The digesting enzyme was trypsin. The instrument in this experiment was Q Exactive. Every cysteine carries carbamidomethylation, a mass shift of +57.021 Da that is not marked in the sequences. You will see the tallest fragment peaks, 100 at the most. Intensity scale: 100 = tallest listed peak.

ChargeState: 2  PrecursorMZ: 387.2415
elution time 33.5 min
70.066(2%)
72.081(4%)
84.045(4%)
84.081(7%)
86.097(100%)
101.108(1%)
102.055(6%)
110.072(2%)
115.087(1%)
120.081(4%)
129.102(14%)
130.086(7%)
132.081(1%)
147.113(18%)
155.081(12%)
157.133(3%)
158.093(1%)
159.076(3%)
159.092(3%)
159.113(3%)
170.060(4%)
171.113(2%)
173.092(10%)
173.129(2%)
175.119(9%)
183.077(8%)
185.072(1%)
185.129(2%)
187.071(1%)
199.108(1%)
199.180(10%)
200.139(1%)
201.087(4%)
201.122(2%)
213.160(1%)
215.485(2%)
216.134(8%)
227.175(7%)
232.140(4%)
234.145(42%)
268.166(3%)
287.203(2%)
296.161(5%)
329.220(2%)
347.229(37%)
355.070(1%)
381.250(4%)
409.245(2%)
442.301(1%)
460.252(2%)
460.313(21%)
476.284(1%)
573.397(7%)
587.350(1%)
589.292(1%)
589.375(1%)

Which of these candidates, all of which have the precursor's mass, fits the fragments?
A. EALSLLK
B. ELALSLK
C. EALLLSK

C, sequence EALLLSK.

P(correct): 99%
Ion assignments: 84.05 is immonium E-18 | 84.08 is immonium K-17 | 86.10 is immonium L/I | 101.11 is immonium K | 102.06 is a1 | 129.10 is y1-18 | 130.09 is y1-17 | 147.11 is y1 | 157.13 is int(AL-28) | 173.09 is a2 | 173.13 is int(LS-28) | 183.08 is b2-18 | 185.13 is int(AL) | 199.18 is int(LL-28) | 201.09 is b2 | 201.12 is int(LS) | 216.13 is y2-18 | 227.18 is int(LL) | 234.15 is y2 | 287.20 is y5^2 | 296.16 is b3-18 | 329.22 is y3-18 | 347.23 is y3 | 409.25 is b4-18 | 442.30 is y4-18 | 460.31 is y4 | 573.40 is y5